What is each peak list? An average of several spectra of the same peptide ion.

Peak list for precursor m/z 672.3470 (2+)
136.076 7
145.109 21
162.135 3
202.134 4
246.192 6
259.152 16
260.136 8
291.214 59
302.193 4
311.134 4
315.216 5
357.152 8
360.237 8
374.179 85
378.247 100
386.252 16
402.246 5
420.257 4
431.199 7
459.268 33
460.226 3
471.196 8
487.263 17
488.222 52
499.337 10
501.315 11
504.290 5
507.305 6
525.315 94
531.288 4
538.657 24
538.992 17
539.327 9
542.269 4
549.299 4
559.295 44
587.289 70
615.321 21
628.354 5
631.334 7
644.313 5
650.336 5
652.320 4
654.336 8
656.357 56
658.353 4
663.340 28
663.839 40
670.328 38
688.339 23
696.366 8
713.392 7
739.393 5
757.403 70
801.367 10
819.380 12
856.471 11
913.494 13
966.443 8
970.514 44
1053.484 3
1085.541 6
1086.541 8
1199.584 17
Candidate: [+144.1021]-NDGGVTMFSK[+144.1021]
How sure: very high
Explained intensity: 76%
Peak labels:
145.109 → intact tag
259.152 → b(1)
291.214 → y(1)
357.152 → b(2)-NH3
360.237 → y(2)-H2O
374.179 → b(2)
378.247 → y(2)
431.199 → b(3)
460.226 → a(4)
471.196 → b(4)-NH3
488.222 → b(4)
507.305 → y(3)-H2O
525.315 → y(3)
559.295 → a(5)
587.289 → b(5)
656.357 → y(4)
663.340 → precursor-H2O^2+
663.839 → precursor-NH3^2+
670.328 → b(6)-H2O
688.339 → b(6)
739.393 → y(5)-H2O
757.403 → y(5)
801.367 → b(7)-H2O
819.380 → b(7)
856.471 → y(6)
913.494 → y(7)
966.443 → b(8)
970.514 → y(8)
1053.484 → b(9)
1085.541 → y(9)

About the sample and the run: The sample was sourced from Plasmodium falciparum. Fragmentation technique: HCD.